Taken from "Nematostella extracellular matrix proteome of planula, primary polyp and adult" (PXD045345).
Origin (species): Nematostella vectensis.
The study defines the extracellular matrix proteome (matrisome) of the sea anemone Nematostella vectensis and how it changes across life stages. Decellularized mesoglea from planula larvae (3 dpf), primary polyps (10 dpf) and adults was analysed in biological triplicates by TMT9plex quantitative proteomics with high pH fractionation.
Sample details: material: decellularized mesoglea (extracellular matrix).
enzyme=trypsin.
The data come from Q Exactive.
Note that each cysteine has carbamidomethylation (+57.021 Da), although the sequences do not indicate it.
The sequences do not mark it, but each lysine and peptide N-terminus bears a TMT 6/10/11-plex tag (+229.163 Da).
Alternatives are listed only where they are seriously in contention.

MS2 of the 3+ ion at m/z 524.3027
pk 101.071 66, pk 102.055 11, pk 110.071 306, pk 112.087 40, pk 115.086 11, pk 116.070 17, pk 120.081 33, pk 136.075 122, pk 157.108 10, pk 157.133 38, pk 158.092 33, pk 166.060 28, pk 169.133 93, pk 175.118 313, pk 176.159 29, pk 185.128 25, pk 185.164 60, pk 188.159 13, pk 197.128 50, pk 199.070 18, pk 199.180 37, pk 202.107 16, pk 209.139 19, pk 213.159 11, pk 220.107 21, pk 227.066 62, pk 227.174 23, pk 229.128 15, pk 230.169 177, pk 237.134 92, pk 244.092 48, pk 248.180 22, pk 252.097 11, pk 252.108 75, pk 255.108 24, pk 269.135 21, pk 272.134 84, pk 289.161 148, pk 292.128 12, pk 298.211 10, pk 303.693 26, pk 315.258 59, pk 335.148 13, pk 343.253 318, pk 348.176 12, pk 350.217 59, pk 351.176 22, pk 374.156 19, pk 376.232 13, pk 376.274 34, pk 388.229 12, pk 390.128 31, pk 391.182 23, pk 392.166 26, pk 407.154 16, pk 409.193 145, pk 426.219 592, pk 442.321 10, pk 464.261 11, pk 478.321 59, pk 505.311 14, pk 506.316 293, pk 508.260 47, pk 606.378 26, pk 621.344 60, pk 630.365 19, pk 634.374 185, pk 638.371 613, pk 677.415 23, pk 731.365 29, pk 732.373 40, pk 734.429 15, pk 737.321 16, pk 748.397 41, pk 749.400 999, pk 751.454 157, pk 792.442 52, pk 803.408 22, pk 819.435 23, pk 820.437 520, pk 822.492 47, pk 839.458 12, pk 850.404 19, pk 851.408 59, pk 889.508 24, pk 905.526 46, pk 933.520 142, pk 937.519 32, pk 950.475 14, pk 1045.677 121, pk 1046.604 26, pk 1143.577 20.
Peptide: LYQDAILVHNR (prob. 99%)
Mods: only the fixed ones | Formula: C68[13C]4H116N19[15N]O19 | Backbone bonds with an ion: 10 of 10 | Protein: Uncharacterized protein (NEMVEDRAFT_v1g30846, A7REY5) | Location: 335-345 | Precursor neutral mass: 1569.886 Da | Stretches of unproven order: none
Annotated peaks: [(749.400, "b4"), (638.371, "y5"), (426.219, "y3"), (820.437, "b5"), (343.253, "b1"), (175.118, "y1"), (110.071, "imm. H"), (506.316, "b2"), (634.374, "b3"), (230.169, "tag ion"), (751.454, "y6"), (289.161, "y2"), (409.193, "y3-NH3"), (933.520, "b6"), (136.075, "imm. Y"), (237.134, "int VH"), (272.134, "y2-NH3"), (252.108, "int HN"), (101.071, "imm. Q"), (621.344, "y5-NH3"), (185.164, "int LV-CO"), (315.258, "a1"), (350.217, "int LVH"), (478.321, "a2"), (792.442, "a5"), (244.092, "int QD"), (508.260, "y4-NH3"), (822.492, "y7"), (905.526, "a6"), (112.087, "imm. R-NH3"), (732.373, "b4-NH3"), (157.133, "int AI-CO"), (199.180, "int IL-CO"), (158.092, "y1-NH3"), (937.519, "y8"), (1046.604, "b7"), (606.378, "a3"), (185.128, "int AI"), (227.174, "int IL"), (803.408, "b5-NH3"), (351.176, "int VHN"), (209.139, "int VH-CO"), (407.154, "int YQD"), (734.429, "y6-NH3"), (376.232, "y6^2"), (292.128, "int YQ"), (213.159, "int LV"), (464.261, "int LVHN"), (157.108, "y1-H2O"), (298.211, "int AIL")]